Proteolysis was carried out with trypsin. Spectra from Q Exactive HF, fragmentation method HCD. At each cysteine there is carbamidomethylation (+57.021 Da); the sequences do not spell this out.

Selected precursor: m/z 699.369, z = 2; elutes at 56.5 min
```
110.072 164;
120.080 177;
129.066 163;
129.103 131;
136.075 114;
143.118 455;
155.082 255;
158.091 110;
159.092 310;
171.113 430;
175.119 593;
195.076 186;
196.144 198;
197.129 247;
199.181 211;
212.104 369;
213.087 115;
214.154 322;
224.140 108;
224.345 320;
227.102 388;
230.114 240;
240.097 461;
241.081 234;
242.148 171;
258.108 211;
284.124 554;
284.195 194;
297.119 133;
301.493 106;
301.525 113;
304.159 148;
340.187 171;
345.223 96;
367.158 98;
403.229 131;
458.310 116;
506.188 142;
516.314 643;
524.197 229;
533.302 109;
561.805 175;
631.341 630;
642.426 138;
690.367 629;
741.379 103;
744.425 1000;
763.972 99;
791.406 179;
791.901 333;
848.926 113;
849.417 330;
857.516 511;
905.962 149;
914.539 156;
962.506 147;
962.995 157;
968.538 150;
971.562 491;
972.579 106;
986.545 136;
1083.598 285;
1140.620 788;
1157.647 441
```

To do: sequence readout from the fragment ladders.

With m/z 699.369 and charge 2+, the precursor has a neutral mass of 1396.723 Da.

y series, read from the C-terminus, starting from water plus a proton (19.018):
y1 175.119: +156.101 = R
y2 304.159: +129.040 = E
y3 403.229: +99.070 = V
y4 516.314: +113.085 = L/I
y5 631.341: +115.027 = D
y6 744.425: +113.084 = L/I
y7 857.516: +113.091 = L/I
y8 986.545: +129.029 = E
y9 1083.598: +97.053 = P
y10 1140.620: +57.022 = G
Interval from the last y ion to the full peptide (MH+): 257.11 = tentatively A + W, or E + Q, order unknown

Sequence with mass gaps: [gap 257.11]GPELLDLVER. L stands for leucine or isoleucine, which have the same mass.

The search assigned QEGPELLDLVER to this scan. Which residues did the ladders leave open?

Gap 257.11 -> QE (257.101)
Its calculated mass is 1396.720 Da, and the precursor gives 1396.723.

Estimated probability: 99%
Marked peaks: 155.082: internal-GP | 158.091: y1-NH3 | 175.119: y1 | 227.102: internal-PE | 230.114: a2 | 240.097: b2-H2O | 241.081: b2-NH3 | 258.108: b2 | 284.124: internal-EGP | 297.119: b3-H2O | 304.159: y2 | 340.187: internal-PEL | 403.229: y3 | 516.314: y4 | 524.197: b5-NH3 | 533.302: y9-H2O++ | 561.805: y10-H2O++ | 631.341: y5 | 690.367: prec-H2O++ | 744.425: y6 | 857.516: y7 | 968.538: y8-H2O | 986.545: y8 | 1083.598: y9 | 1140.620: y10
Probably co-isolated: QIWGGSQALLGLR/2 at m/z 699.90, with 242.148: b2 | 345.223: y3 | 458.310: y4 | 642.426: y6 | 914.539: y9 | 971.562: y10 | 1157.647: y11